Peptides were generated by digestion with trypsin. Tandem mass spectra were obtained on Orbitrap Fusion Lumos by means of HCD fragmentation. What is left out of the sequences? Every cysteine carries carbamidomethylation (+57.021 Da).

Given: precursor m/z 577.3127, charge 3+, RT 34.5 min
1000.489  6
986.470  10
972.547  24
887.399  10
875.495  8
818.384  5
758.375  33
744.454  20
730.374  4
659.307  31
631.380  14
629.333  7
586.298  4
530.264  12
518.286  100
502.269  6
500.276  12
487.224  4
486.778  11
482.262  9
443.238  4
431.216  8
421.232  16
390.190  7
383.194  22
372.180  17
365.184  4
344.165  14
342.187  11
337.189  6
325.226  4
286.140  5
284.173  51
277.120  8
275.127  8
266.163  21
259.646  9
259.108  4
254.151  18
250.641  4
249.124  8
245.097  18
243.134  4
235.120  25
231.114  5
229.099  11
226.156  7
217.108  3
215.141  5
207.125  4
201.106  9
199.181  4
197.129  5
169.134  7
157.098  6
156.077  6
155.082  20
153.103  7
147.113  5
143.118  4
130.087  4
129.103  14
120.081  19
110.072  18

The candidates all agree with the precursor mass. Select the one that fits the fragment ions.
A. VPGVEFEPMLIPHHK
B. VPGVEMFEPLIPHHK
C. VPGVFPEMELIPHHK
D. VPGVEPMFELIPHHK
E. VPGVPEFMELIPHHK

Answer: A

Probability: 98%
Identified fragments: 110.07 is imm(H), 120.08 is imm(F), 129.10 is y1-H2O+, 130.09 is y1-NH3+, 147.11 is y1+, 155.08 is internal PG, 157.10 is internal GV, 169.13 is a2+, 197.13 is b2+, 207.13 is internal PH-CO, 226.16 is a3+, 235.12 is internal PH, 249.12 is internal EF-CO, 254.15 is b3+, 259.11 is internal EF-H2O, 259.65 is y4++, 266.16 is y2-H2O+, 275.13 is internal HH, 277.12 is internal EF, 284.17 is y2+, 286.14 is internal GVE, 342.19 is internal PML, 372.18 is internal PHH, 383.19 is internal PGVE, 421.23 is y3+, 482.26 is b5+, 486.78 is y8++, 500.28 is y4-H2O+, 518.29 is y4+, 530.26 is internal PGVEF, 629.33 is b6+, 659.31 is internal PGVEFE, 730.37 is y12-NH3++, 744.45 is y6+, 758.38 is b7+, 875.50 is y7+, 972.55 is y8+, 986.47 is b9+